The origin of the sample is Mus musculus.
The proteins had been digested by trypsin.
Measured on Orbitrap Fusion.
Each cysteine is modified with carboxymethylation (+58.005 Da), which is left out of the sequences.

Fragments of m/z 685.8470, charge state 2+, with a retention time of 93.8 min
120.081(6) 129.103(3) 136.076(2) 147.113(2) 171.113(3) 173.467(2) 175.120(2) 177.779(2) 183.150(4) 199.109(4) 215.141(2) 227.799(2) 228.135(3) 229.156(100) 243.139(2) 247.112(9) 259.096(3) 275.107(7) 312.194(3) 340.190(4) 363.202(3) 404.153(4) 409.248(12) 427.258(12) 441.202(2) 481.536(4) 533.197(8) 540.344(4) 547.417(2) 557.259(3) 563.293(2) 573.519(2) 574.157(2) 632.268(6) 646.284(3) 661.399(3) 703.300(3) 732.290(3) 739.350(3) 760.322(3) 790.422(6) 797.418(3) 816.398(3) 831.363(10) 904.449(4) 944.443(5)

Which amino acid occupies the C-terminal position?
L/I = leucine or isoleucine.

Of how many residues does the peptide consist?
The peptide has 12 residues.

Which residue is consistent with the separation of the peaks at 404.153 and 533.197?
Gap 129.044: glutamate (E), residue mass 129.043.

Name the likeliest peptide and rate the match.
CLEEVQALPTPL - firm

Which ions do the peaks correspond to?
229.156 -> y2, 427.258 -> y4, 540.344 -> y5, 275.107 -> b2, 404.153 -> b3, 533.197 -> b4, 632.268 -> b5, 760.322 -> b6, 831.363 -> b7, 944.443 -> b8, 312.194 -> y3-H2O, 409.248 -> y4-H2O, 247.112 -> a2, 171.113 -> int. PT-CO, 199.109 -> int. PT, 228.135 -> int. VQ, 259.096 -> int. EE

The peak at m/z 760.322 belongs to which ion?
The peak at m/z 760.322 is assigned to b6, which represents the first 6 residues (CLEEVQ), charge 1+.

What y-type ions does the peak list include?
y2, y4 and y5.

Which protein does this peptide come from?
H/ACA ribonucleoprotein complex subunit 2 (Nhp2, Q9CRB2), residues 142 to 153.